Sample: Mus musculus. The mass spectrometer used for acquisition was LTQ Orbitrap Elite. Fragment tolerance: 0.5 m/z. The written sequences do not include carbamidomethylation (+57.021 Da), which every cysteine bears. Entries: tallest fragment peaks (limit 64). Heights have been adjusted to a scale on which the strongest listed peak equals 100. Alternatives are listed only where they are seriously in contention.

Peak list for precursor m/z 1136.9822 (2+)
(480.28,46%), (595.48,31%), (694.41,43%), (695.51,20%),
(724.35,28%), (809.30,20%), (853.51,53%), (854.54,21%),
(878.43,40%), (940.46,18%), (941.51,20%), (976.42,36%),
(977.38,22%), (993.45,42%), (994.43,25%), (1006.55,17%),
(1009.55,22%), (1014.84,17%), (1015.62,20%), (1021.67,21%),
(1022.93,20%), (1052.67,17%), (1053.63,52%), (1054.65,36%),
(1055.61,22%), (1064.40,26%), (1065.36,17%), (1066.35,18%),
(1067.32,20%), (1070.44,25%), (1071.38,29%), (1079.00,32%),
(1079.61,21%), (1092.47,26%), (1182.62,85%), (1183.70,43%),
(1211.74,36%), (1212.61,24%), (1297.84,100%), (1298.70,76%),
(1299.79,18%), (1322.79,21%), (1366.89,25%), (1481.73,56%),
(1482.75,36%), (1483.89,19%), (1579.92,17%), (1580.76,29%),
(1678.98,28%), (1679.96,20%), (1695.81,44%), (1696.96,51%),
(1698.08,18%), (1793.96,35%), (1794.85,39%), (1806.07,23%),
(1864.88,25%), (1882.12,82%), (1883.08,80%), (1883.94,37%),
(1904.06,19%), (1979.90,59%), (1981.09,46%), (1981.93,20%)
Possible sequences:
* RNVPQEESLEDS[+79.9663]DVDADFK - 0.99
Modifications: phosphorylation on S12 | Theoretical neutral mass: 2271.9533 Da | Intensity explained: 47% | Source protein: Importin subunit alpha-4 (Kpna3, O35344) | Protein's organism: Mus musculus | Neutral mass: 2271.950 Da | Residues whose order the peaks leave open: R1-E7, S12-D13, V14-D15, F18-K19
Fragment matches: y4 at 480.28, b5 or y5 at 595.48, y6 at 694.41, y6 iso1 at 695.51, b7 at 853.51, b7 iso1 at 854.54, y8-H3PO4 at 878.43, b8 at 940.46, b17-H3PO4++ at 941.51, y8 at 976.42, y8 iso1 at 977.38, y9-H3PO4 at 993.45, y9-H3PO4 iso1 at 994.43, b9 at 1053.63, b9 iso1 at 1054.65, b10 at 1182.62, b10 iso1 at 1183.70, y12-H3PO4 at 1322.79, b13-H3PO4 at 1481.73, b13-H3PO4 iso1 at 1482.75, y14-H3PO4 or b14-H3PO4 at 1580.76, b15-H3PO4 at 1695.81, b15-H3PO4 iso1 at 1696.96, b16 at 1864.88, b17 at 1979.90, b17 iso1 at 1981.09